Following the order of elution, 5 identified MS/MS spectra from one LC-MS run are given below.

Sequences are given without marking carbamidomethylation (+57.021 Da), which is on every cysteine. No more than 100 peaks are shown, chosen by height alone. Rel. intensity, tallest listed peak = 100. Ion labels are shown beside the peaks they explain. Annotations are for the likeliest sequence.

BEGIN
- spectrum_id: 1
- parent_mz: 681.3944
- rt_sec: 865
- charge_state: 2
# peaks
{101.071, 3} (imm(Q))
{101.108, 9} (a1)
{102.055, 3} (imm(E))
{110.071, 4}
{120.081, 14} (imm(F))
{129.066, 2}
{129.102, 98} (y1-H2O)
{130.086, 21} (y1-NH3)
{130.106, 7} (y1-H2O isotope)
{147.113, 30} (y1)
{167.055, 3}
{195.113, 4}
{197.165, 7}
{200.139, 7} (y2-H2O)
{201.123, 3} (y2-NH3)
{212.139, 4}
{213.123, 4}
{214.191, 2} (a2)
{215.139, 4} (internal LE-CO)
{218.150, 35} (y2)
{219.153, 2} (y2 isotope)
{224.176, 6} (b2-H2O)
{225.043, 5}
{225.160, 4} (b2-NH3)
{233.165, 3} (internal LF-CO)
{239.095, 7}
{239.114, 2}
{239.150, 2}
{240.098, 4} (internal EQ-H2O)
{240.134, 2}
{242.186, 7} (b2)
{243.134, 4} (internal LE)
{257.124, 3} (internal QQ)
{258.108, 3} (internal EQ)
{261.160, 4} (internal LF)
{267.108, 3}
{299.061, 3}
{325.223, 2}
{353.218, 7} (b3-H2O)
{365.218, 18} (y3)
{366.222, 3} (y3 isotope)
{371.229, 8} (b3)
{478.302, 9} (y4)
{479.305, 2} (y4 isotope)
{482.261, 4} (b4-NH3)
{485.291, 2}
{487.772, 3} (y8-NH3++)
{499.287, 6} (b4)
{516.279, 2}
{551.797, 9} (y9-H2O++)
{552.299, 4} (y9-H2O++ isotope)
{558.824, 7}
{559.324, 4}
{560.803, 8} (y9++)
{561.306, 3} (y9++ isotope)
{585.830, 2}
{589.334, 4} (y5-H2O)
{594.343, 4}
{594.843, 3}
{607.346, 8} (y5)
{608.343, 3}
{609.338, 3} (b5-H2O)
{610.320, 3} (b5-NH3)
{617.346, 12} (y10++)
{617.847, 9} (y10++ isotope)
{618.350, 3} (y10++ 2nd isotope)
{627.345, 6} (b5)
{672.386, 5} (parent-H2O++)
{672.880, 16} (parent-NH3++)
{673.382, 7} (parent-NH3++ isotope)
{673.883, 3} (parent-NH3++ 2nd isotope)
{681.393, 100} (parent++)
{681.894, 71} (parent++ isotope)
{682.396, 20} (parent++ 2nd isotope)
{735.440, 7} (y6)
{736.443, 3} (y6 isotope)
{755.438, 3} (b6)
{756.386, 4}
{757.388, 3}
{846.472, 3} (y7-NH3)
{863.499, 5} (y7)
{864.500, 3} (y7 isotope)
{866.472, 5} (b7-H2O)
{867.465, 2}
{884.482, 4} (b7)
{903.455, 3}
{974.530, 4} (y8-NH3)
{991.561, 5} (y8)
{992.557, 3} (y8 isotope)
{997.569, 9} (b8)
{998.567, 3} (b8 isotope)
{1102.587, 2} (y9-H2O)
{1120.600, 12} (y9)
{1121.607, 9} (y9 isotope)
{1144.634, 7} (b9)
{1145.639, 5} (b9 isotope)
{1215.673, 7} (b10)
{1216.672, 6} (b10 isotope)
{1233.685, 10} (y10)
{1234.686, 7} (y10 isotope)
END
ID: KLEQQKELFAK, probability 0.99

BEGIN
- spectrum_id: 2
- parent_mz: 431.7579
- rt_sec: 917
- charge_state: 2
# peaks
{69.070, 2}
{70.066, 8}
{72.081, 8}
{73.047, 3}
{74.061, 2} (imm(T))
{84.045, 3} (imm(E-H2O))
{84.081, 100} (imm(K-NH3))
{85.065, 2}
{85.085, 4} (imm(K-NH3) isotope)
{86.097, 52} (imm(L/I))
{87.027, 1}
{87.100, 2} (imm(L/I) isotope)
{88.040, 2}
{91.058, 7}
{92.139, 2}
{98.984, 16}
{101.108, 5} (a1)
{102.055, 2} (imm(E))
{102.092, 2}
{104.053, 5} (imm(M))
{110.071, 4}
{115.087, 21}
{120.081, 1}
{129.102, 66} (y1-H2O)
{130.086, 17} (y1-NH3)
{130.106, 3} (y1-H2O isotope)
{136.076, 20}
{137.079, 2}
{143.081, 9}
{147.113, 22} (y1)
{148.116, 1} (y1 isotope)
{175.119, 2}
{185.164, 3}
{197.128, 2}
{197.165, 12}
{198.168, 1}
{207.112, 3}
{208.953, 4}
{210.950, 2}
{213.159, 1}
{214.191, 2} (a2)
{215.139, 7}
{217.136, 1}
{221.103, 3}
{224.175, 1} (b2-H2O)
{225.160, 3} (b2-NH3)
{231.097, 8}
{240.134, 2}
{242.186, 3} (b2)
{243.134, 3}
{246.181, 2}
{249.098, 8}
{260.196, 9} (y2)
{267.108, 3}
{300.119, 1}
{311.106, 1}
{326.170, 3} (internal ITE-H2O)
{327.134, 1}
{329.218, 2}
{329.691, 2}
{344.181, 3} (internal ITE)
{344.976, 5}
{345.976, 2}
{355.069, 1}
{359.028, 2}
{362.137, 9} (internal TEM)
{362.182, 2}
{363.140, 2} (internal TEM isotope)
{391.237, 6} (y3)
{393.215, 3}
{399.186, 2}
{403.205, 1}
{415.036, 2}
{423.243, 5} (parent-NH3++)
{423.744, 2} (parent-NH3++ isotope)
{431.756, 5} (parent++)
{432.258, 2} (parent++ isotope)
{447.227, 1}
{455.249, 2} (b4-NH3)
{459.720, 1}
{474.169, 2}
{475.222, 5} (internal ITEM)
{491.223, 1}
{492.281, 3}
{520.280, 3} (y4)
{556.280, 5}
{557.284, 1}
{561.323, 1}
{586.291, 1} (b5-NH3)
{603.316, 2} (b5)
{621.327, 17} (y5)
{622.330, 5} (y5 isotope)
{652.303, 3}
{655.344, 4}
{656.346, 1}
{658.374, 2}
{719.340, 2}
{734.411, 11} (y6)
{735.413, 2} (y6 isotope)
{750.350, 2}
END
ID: KITEMLK, probability 0.99

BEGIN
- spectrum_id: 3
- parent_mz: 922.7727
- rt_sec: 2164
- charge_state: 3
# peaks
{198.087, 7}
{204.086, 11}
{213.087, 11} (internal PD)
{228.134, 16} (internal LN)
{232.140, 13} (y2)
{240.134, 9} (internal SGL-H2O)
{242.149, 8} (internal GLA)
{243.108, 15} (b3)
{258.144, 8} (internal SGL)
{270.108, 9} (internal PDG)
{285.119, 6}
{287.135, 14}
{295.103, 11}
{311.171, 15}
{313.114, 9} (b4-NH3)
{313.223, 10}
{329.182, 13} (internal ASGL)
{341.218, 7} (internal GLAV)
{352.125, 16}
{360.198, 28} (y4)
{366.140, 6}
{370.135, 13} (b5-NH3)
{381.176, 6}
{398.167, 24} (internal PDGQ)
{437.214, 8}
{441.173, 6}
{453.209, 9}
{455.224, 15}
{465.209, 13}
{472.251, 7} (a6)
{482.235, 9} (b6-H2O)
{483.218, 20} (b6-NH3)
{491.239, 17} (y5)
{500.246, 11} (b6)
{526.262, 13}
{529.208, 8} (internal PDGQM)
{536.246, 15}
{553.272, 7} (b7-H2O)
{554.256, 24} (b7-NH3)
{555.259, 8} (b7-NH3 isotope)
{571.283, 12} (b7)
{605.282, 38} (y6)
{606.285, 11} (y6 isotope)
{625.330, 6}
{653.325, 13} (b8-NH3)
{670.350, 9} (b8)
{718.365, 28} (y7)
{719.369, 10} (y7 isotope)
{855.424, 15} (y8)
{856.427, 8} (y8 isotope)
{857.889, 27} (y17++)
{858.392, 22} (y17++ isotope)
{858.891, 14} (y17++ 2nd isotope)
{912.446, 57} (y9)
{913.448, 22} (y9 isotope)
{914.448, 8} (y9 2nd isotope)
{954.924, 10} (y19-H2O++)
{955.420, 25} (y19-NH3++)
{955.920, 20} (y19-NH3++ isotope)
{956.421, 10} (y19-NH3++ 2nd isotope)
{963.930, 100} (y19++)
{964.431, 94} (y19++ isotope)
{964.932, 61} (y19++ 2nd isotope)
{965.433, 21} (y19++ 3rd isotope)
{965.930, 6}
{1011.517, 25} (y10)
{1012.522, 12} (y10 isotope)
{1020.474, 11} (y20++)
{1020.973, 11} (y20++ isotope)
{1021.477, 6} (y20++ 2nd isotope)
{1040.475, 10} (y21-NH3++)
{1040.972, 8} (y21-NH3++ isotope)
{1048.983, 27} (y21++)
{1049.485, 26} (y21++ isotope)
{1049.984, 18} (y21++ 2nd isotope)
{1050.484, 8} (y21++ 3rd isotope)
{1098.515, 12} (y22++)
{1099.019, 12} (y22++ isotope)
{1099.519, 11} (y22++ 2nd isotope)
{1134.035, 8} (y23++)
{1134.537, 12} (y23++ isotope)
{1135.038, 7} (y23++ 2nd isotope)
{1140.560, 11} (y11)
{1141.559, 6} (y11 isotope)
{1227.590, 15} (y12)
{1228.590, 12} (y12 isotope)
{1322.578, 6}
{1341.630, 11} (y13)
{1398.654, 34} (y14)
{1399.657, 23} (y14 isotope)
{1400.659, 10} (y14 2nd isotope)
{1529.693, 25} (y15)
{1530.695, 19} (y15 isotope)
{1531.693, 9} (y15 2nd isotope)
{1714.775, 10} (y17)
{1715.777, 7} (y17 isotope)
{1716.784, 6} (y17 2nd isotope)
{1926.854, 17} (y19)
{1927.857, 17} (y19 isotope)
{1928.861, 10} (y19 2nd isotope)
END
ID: GNASGLAVGLPDGQMGNSEVGHLNMGAGR, probability 0.98

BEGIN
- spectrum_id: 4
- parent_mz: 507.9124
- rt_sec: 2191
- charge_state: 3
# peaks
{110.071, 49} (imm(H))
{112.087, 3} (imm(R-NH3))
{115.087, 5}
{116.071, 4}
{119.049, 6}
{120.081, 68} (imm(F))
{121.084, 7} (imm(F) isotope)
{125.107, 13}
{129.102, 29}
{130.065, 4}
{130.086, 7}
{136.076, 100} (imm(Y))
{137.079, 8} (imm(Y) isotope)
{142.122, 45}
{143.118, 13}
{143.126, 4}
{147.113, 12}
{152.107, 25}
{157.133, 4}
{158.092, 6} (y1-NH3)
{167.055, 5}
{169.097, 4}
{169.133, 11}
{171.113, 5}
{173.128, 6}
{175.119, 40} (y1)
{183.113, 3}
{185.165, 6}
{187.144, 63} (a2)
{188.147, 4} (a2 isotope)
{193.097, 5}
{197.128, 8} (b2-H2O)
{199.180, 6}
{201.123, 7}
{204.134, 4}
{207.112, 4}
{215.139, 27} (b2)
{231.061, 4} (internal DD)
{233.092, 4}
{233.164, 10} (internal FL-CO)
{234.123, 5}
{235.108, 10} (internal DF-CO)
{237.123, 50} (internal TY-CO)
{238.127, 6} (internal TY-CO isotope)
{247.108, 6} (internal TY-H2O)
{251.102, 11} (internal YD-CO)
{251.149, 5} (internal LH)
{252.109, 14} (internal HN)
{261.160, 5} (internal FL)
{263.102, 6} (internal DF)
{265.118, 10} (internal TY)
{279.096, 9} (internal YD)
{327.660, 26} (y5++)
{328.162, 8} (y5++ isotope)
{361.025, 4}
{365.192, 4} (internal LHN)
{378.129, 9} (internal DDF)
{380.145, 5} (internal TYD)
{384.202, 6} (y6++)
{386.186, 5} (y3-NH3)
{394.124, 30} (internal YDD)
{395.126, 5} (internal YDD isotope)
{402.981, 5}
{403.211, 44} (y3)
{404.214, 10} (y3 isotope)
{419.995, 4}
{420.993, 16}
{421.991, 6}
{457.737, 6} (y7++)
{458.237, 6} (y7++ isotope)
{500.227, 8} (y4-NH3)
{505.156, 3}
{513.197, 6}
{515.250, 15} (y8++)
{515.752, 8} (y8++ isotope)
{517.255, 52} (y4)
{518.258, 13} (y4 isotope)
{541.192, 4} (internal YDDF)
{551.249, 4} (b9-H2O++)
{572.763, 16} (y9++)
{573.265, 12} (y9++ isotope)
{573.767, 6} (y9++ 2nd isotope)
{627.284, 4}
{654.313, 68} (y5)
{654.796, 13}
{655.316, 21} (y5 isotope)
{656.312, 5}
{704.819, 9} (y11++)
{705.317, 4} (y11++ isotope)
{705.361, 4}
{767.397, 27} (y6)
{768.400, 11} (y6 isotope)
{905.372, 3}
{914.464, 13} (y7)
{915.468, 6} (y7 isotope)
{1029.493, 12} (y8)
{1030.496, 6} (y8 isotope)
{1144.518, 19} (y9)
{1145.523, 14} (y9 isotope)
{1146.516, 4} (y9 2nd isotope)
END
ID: LTYDDFLHNPMR, probability 0.99

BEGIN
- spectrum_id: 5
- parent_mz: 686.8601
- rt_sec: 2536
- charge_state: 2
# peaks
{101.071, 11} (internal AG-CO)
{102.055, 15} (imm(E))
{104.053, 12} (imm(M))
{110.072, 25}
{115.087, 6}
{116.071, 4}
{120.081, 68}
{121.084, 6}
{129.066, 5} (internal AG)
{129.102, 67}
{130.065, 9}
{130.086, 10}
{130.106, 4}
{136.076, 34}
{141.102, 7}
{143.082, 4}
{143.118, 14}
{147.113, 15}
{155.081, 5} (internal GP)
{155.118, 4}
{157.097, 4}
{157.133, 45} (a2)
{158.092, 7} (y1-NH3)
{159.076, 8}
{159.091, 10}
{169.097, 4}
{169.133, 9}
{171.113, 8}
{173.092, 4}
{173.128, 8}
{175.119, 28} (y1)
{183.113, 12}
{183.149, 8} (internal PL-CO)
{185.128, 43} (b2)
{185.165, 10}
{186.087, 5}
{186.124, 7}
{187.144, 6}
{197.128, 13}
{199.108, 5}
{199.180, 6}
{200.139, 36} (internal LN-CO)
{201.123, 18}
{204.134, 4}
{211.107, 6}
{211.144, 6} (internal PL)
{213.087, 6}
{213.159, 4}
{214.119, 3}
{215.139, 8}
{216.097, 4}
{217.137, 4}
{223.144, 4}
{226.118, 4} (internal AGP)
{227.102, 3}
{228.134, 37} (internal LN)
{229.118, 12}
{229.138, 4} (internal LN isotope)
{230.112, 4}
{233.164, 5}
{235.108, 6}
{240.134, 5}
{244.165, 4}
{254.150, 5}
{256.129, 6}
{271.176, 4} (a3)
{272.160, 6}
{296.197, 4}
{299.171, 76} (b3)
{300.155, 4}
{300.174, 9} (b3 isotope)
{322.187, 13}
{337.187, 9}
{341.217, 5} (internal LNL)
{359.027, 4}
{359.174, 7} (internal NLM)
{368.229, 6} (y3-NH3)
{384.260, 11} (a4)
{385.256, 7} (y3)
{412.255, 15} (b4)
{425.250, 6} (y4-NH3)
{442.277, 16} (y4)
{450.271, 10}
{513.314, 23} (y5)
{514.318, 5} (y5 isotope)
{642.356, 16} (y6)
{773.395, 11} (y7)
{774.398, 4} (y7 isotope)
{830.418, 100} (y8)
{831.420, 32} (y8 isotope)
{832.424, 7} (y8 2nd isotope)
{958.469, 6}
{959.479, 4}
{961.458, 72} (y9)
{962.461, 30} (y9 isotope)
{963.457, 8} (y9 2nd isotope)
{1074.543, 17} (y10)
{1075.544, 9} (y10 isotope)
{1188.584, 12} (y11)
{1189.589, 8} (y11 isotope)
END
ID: ALNLMGMEAGPLR, probability 0.99

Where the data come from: Source species: Roseburia intestinalis L1-82. Experimental condition: strain: L1-82; genome: PRJNA30005; medium: YCFA with 0.5% glucose; time: mid-exponential phase. The enzyme used for digestion was trypsin. The instrument in this experiment was Q Exactive; ions were fragmented by HCD.